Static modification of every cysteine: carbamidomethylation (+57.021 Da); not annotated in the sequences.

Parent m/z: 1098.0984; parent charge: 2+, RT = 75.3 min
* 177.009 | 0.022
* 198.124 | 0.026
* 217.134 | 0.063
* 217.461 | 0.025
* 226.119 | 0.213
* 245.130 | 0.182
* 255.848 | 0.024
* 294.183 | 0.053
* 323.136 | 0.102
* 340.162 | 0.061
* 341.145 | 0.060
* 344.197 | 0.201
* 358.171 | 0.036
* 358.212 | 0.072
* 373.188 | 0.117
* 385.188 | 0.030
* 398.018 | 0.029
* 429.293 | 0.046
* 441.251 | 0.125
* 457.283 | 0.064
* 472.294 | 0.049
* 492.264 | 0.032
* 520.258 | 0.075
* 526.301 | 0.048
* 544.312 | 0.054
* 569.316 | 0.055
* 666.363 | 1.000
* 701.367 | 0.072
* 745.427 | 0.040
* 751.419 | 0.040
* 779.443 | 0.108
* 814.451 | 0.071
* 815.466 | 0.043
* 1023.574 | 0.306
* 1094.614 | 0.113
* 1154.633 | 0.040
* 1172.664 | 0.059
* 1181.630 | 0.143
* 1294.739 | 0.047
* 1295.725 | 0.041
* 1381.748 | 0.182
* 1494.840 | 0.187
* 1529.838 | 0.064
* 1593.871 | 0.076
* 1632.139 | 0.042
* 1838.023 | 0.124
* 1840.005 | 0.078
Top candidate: DNKPFVLSLSAPFIPQFFK [0.99]
Backbone bonds with an ion: 12 of 18 | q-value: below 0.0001 | Order taken from the database: D1-K3, P4-V6, P12-F13, F18-K19
Fragment matches: internal PQ-28 = 198.124; internal PF-28 = 217.134; internal PQ = 226.119; internal PF = 245.130; y2 = 294.183; b3-18 = 340.162; b3-17 = 341.145; internal PFV = 344.197; b3 = 358.171; internal PFI = 358.212; internal PQF = 373.188; y3 = 441.251; internal PFVL = 457.283; internal KPFV = 472.294; internal PQFF = 520.258; internal PFVLS = 544.312; y4 = 569.316; y5 = 666.363; b6 = 701.367; y6 = 779.443; b7 = 814.451; y8 = 1023.574; y9 = 1094.614; b11-18 = 1154.633; y10 = 1181.630; y11 = 1294.739; y12 = 1381.748; y13 = 1494.840; b14 = 1529.838; y16 = 1838.023

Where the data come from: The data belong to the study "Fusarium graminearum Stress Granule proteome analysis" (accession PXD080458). Sample origin: Fusarium graminearum. Recorded for this sample: extract: stress granule-enriched fraction. The proteins were cleaved with trypsin. Measured on Q Exactive.